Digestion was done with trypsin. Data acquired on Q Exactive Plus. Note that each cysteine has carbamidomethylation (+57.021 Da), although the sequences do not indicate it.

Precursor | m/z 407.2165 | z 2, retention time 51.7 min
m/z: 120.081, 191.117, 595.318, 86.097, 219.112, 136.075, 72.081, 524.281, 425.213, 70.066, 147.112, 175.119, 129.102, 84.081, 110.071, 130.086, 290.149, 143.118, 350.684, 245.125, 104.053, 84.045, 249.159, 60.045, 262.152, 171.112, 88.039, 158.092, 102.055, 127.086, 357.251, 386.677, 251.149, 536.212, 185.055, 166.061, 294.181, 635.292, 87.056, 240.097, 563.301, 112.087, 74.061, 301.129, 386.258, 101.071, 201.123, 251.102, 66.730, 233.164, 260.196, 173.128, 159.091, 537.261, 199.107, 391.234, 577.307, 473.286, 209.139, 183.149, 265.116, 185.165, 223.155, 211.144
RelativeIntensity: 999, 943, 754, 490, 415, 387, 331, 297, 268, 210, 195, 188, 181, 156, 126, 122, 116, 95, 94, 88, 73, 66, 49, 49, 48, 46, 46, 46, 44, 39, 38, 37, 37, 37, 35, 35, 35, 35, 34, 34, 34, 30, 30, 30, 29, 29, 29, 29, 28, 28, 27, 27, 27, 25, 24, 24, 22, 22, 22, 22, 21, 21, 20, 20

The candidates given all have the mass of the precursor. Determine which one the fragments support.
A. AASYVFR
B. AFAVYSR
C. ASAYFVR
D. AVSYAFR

B.

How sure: confident
Ions assigned: 120.081 = imm F | 191.117 = a2+ | 595.318 = y5+ | 219.112 = b2+ | 136.075 = imm Y | 72.081 = imm V | 524.281 = y4+ | 425.213 = y3+ | 175.119 = y1+ | 290.149 = b3+ | 143.118 = internal-AV-CO | 245.125 = y2-NH3+ | 60.045 = imm S | 262.152 = y2+ | 171.112 = internal-AV | 158.092 = y1-NH3+ | 112.087 = imm R-NH3 | 251.102 = internal-YS | 577.307 = y5-H2O+